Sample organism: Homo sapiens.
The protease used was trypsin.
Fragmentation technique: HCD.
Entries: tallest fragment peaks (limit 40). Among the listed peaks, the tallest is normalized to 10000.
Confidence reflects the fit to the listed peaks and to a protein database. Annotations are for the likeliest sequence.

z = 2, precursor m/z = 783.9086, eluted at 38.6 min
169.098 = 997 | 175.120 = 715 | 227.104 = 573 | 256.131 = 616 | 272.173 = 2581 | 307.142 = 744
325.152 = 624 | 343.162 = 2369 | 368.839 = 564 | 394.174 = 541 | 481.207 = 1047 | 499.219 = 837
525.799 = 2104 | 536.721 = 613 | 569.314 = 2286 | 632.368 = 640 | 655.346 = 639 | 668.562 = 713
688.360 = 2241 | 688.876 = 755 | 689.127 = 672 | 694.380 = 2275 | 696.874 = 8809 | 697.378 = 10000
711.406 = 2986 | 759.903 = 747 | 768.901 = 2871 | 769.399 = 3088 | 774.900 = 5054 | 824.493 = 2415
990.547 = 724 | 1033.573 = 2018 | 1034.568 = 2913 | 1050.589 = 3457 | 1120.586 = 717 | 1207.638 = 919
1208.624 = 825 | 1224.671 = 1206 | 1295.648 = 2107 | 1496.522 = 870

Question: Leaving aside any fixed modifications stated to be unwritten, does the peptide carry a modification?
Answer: The answer is no.

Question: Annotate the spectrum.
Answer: 175.12 is y1 | 272.17 is y2 | 711.41 is y5 | 824.49 is y6 | 1050.59 is y8 | 525.80 is y8++ | 569.31 is y9++ | 696.87 is y12++ | 343.16 is b4 | 1295.65 is b12 | 694.38 is y5-NH3 | 1033.57 is y8-NH3 | 1120.59 is y9-NH3 | 1207.64 is y10-NH3 | 688.36 is y12-NH3++ | 325.15 is b4-H2O | 499.22 is b6-H2O | 774.90 is precursor-H2O++ | 169.10 is internal PA | 227.10 is internal PE | 256.13 is internal SPA | 697.38 is y12++ M+1

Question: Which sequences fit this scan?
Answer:
  SSPASSPELPWRPR: 99%